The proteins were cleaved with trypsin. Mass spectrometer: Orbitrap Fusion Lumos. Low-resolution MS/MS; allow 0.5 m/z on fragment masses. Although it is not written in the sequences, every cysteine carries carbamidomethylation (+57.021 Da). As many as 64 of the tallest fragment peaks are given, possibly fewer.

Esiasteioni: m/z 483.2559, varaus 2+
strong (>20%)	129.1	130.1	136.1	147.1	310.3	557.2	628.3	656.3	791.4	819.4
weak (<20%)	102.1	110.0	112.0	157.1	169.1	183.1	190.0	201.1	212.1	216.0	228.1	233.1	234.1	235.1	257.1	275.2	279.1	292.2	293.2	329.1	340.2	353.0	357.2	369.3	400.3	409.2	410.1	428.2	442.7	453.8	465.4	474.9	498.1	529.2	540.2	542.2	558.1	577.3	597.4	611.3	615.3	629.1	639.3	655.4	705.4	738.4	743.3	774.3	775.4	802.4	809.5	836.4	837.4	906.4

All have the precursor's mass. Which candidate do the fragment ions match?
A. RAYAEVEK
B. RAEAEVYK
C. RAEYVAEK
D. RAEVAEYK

B.

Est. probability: 0.99
Assignments: a1 at 129.1; immonium Y at 136.1; y1 at 147.1; y2-H2O at 292.2; y2 at 310.3; b3 at 357.2; y3 at 409.2; y3+i at 410.1; b4 at 428.2; a5 at 529.2; b5-NH3 at 540.2; b5 at 557.2; b5+i at 558.1; b6-NH3 at 639.3; b6 at 656.3; a7 or y7-H2O at 791.4; b7-NH3 at 802.4; y7 at 809.5; b7 at 819.4